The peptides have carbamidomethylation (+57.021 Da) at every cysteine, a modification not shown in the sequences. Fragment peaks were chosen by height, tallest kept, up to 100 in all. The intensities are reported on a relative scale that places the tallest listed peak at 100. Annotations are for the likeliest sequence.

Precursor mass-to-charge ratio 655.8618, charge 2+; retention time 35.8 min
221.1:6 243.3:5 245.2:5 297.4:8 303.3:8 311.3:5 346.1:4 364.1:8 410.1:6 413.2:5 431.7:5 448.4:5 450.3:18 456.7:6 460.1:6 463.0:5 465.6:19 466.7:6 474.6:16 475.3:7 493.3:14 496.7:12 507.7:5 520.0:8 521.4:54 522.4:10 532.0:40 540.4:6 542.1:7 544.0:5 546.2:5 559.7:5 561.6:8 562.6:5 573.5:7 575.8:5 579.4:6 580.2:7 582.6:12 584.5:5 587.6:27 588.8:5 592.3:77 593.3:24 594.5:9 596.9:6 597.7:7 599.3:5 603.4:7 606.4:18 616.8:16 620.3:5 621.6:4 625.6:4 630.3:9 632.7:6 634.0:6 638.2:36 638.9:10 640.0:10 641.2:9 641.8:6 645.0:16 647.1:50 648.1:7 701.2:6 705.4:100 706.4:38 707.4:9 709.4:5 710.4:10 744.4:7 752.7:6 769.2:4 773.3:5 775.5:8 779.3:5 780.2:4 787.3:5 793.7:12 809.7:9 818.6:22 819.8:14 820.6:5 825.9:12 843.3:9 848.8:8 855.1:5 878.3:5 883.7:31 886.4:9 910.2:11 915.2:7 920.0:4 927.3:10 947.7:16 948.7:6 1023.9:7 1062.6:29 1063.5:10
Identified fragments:
y6: 705.4
y5: 592.3
y4: 521.4
parent-H2O(2+): 647.1
y9(2+): 532.0
y6+i: 706.4
y9: 1062.6
y5+i: 593.3
y7: 818.6
b5: 606.4
y3: 450.3
y8(2+): 474.6
y8: 947.7
b4: 493.3
y10(2+): 582.6
y9+i: 1063.5
y4+i: 522.4
y2: 303.3
b3: 364.1
a2: 221.1
y8+i: 948.7
b3-H2O: 346.1
Ranking:
- FTDEILAAFKR (0.99)
Precursor error: +4.6 ppm | Explained intensity: 48% | Backbone bonds with an ion: 9 of 10 | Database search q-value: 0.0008 | Order not shown by the fragments: K10-R11

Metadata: Species of origin: Trypanosoma brucei. The study examines whether the Trypanosoma brucei zinc-finger protein UMSBP2 acts as a chromatin remodeler. Proteins binding UMSBP2 were captured from cell lysate on an affinity column carrying UMSBP2, eluted with high salt, separated by SDS-PAGE, and gel bands were identified by LC-MS/MS. Experimental condition: material: cell lysate; treatment: affinity pull-down with TbUMSBP2 bait; extract: high-salt eluate, SDS-PAGE gel band, tryptic digest. Proteins were cut into peptides with trypsin. Instrument: LTQ Orbitrap, CID. Expect fragment mass errors of up to 0.5 m/z.